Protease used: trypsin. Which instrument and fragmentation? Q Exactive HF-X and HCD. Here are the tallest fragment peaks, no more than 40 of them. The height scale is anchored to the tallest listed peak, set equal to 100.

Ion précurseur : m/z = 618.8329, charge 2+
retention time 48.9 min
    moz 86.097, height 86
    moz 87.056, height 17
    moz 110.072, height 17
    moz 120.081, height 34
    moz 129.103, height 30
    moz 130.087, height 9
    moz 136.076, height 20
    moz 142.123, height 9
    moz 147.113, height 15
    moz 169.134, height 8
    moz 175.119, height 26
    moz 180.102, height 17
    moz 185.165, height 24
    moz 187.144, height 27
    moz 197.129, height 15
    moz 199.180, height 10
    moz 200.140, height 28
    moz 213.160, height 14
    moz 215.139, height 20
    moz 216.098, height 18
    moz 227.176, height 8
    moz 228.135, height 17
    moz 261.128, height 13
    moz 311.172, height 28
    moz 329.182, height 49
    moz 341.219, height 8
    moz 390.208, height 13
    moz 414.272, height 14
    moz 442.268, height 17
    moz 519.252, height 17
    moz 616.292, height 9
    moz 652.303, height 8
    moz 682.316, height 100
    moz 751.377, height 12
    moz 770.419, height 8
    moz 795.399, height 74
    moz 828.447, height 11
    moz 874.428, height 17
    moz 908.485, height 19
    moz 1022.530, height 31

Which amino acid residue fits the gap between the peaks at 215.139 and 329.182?
The residue matching the gap of 114.043 is asparagine (N), residue mass 114.043.

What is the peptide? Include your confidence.
LTNLIYENTR
How sure: 99%
Also possible: n/a

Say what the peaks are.
| m/z | ion |
|---|---|
| 86.097 | imm L/I |
| 87.056 | imm N |
| 136.076 | imm Y |
| 175.119 | y1 |
| 187.144 | a2 |
| 197.129 | b2-H2O |
| 199.180 | int LI-CO |
| 200.140 | int NL-CO |
| 215.139 | b2 |
| 216.098 | int TN |
| 227.176 | int LI |
| 228.135 | int NL |
| 311.172 | b3-H2O |
| 329.182 | b3 |
| 341.219 | int NLI |
| 390.208 | y3 |
| 414.272 | a4 |
| 442.268 | b4 |
| 519.252 | y4 |
| 682.316 | y5 |
| 795.399 | y6 |
| 908.485 | y7 |
| 1022.530 | y8 |

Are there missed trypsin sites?
No.

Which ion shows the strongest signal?
m/z 682.316 is assigned as y5, that is, the last 5 residues (YENTR), charge 1+.